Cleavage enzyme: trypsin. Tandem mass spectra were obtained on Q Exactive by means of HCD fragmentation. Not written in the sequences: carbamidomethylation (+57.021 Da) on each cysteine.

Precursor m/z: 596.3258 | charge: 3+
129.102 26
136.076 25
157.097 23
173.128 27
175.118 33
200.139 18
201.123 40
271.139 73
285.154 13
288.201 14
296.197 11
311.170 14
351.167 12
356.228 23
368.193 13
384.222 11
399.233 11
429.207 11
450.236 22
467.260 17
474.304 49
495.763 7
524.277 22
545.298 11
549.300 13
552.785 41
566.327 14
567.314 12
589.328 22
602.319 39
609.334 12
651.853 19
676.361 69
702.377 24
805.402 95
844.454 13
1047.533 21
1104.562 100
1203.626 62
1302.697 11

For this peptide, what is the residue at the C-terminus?
The residue is arginine (R).

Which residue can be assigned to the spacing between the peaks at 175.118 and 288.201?
Subtraction gives 113.083, which matches the residue mass of leucine or isoleucine (L/I) (113.084).

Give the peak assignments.
1104.562 y9, 805.402 y7, 271.139 b3, 676.361 y6, 1203.626 y10, 474.304 y4, 552.785 y9^2, 201.123 int(TV), 602.319 y10^2, 175.118 y1, 173.128 int(TV-CO), 129.102 a2, 702.377 y12^2, 356.228 a4, 157.097 b2, 524.277 y8^2, 589.328 y5, 1047.533 y8, 651.853 y11^2, 467.260 b5-H2O, 566.327 b6-H2O, 288.201 y2, 844.454 y15^2, 285.154 int(GNL), 567.314 b6-NH3, 1302.697 y11, 429.207 int(GK(gg)E), 399.233 int(VGK(gg)), 384.222 b4

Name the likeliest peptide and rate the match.
VGNLTVVGK(gg)ESDSVLR (confidence 0.99)

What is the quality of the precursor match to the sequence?
Calculated m/z 596.3268 implies an error of -1.6 ppm.

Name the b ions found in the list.
b2, b3 and b4.

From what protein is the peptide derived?
Aspartate aminotransferase, cytoplasmic (Got1, P05201), residues 268 to 283.

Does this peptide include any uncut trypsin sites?
There are none.